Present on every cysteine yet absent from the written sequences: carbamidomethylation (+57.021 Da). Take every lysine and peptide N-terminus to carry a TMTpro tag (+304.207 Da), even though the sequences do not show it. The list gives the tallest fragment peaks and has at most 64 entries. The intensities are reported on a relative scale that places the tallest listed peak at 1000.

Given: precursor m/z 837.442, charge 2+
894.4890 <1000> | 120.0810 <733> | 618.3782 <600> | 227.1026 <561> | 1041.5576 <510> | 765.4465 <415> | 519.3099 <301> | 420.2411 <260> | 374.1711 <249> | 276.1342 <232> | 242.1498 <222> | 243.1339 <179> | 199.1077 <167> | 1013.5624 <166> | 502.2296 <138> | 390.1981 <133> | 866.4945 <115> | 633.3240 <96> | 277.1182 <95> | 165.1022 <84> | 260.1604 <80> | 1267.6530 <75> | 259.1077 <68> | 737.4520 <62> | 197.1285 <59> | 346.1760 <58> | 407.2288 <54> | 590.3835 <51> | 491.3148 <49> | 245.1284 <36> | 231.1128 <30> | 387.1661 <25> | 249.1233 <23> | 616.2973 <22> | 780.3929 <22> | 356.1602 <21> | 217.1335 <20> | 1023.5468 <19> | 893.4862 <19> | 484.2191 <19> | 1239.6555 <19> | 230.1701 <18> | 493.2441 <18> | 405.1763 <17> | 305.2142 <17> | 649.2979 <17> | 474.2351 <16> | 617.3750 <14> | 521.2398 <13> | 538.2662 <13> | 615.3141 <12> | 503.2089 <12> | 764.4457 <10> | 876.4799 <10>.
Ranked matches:
1. DVVFEFPEFQL, probability 99%
Modified residues: only the fixed ones | Theoretical neutral mass: 1672.8673 Da | Share of listed intensity explained: 95% | Source protein: 40S ribosomal protein S7 (RPS7, A0A9F2NB15) | Protein positions: 184-194 | Organism: Python bivittatus | Order taken from the database: P7-E8, Q10-L11
Labelled peaks:
imm. F: 120.0810
int PE-CO: 199.1077
int FP-CO: 217.1335
int PE: 227.1026
y2-H2O: 242.1498
y2-NH3: 243.1339
int FP: 245.1284
int FE-CO: 249.1233
int FE-H2O: 259.1077
y2: 260.1604
int FQ: 276.1342
int FE: 277.1182
whole tag: 305.2142
int EFP-H2O: 356.1602
int EFP: 374.1711
int EFQ-H2O: 387.1661
y3-NH3: 390.1981
int EFQ: 405.1763
y3: 407.2288
b1: 420.2411
a2: 491.3148
int PEFQ: 502.2296
b2: 519.3099
int FEFP: 521.2398
a3: 590.3835
y5-H2O: 615.3141
y5-NH3: 616.2973
b3: 618.3782
y5: 633.3240
a4: 737.4520
b4: 765.4465
y6: 780.3929
a5: 866.4945
b5-H2O: 876.4799
b5: 894.4890
a6: 1013.5624
b6-H2O: 1023.5468
b6: 1041.5576
a8: 1239.6555
b8: 1267.6530

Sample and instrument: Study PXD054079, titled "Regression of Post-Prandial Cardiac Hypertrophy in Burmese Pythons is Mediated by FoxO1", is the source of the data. In terms of species, the sample is from Python bivittatus. Conditions of this sample: material: heart ventricle tissue; mixed: pooled feeding timepoints (TMT multiplex). Digestion was done with trypsin. The spectra were recorded on Q Exactive HF-X. Charge deconvolution was applied to those fragments whose charge was readable.